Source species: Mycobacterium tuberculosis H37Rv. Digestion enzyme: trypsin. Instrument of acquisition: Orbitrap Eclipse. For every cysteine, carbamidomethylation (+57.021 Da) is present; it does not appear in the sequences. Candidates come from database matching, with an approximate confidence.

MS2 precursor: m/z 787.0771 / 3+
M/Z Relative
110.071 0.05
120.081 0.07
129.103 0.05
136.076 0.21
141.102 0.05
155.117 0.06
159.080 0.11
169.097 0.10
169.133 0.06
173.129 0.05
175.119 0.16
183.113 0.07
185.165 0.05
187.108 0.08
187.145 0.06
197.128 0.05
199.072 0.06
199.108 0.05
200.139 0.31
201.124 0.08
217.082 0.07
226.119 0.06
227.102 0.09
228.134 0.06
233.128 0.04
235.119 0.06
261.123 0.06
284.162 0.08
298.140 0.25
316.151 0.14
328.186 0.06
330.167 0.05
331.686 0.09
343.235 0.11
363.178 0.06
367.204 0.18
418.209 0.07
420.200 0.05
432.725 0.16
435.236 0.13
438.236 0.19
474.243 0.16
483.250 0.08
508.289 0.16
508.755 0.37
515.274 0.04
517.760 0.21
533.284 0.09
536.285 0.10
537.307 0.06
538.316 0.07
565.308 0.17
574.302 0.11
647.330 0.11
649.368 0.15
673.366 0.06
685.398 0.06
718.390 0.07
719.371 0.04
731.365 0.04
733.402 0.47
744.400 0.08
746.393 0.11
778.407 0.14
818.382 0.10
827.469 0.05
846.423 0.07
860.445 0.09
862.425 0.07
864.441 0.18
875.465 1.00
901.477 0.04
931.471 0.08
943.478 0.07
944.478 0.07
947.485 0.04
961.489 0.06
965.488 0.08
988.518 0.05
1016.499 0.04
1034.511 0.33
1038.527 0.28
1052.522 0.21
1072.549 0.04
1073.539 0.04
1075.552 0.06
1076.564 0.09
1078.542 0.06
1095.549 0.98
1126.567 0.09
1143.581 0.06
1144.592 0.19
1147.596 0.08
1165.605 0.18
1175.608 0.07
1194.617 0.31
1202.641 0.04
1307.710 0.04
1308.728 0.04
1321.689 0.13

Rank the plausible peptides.
HGTVIGPAMTSLVGYPELTPYR 0.99

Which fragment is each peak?
175.119: y1
435.236: y3
536.285: y4
649.368: y5
778.407: y6
875.465: y7
438.236: y7++
1038.527: y8
1095.549: y9
1194.617: y10
1307.710: y11
508.289: b5
565.308: b6
331.686: b7++
733.402: b8
367.204: b8++
864.441: b9
432.725: b9++
965.488: b10
483.250: b10++
1052.522: b11
1165.605: b12
1321.689: b14
418.209: y3-NH3
846.423: b9-H2O
947.485: b10-H2O
474.243: b10-H2O++
1034.511: b11-H2O
517.760: b11-H2O++
1147.596: b12-H2O
574.302: b12-H2O++
141.102: PA-CO internal
169.097: PA internal
173.129: TV-CO internal
183.113: TV-H2O internal
199.108: TP internal
201.124: TV internal
226.119: GPA internal
227.102: PE internal
233.128: YP-CO internal
261.123: YP internal
110.071: imm(H)
136.076: imm(Y)

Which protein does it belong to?
Possible carboxylase (Rv1722, P71980), residues 239 to 260.

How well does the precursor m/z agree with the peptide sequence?
+2.2 ppm, based on a calculated m/z of 787.0753.